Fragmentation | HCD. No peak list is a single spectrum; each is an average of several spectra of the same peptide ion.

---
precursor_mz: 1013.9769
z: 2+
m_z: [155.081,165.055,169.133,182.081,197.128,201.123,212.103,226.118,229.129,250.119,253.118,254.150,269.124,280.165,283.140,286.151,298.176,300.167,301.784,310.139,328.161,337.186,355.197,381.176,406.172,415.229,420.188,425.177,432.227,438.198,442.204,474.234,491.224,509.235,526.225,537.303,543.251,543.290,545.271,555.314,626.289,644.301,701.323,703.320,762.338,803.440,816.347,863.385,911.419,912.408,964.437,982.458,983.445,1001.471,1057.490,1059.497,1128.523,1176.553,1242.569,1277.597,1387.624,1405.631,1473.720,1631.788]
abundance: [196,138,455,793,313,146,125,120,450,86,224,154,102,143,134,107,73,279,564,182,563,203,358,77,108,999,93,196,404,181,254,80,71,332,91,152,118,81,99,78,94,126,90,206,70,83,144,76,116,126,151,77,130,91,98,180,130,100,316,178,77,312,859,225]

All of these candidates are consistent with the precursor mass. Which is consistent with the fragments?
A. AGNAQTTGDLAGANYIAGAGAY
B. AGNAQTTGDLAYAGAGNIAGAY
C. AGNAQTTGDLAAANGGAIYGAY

A fits best.

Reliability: 0.99
Annotation: y1 182.08, y2 253.12, y3 310.14, y4 381.18, internal GANY 406.17, b5-NH3 425.18, y5 438.20, b5 442.20, y6 509.24, b6-NH3 526.23, b6 543.25, b7-H2O 626.29, b7 644.30, b8 701.32, b9 816.35, b10-H2O 911.42, b10-NH3 912.41, b11-H2O 982.46, b11-NH3 983.45, b12 1057.49, b13 1128.52, b14 1242.57, b15-H2O 1387.62, b15 1405.63